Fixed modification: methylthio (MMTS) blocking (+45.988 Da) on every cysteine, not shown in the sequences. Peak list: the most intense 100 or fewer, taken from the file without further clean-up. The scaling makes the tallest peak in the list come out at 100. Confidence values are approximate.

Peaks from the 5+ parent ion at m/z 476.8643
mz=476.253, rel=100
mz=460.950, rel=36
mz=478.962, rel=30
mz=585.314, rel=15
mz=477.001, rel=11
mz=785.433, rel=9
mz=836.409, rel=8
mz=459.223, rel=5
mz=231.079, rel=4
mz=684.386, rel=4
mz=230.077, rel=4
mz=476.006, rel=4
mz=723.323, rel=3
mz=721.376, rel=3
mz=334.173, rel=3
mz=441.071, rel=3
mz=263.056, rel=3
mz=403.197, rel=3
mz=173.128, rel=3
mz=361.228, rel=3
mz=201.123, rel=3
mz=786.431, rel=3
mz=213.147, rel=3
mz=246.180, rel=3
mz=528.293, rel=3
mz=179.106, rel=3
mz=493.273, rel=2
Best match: YGILSIDDLIHEIITVGPHFK, strong
Elemental formula: C112H174N26O31; Precursor error: +0.5 ppm; Share of listed intensity explained: 14%; Backbone bonds with an ion: 5 of 20; Residues whose order the peaks leave open: Y1-I3, L4-I14, P18-K21
Peak assignments:
* 585.314 = y(5)
* 785.433 = y(7)
* 684.386 = y(6)
* 334.173 = b(3)
* 786.431 = y(7) iso1
* 528.293 = y(4)
* 493.273 = internal LIHE

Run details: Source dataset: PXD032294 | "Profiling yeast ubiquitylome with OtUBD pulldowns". The origin of the sample is Saccharomyces cerevisiae. Sample details: material: whole cell lysate, affinity pulldown eluate; medium: YPD; time: mid-exponential phase. Digest: trypsin. Instrument for these spectra: Q Exactive.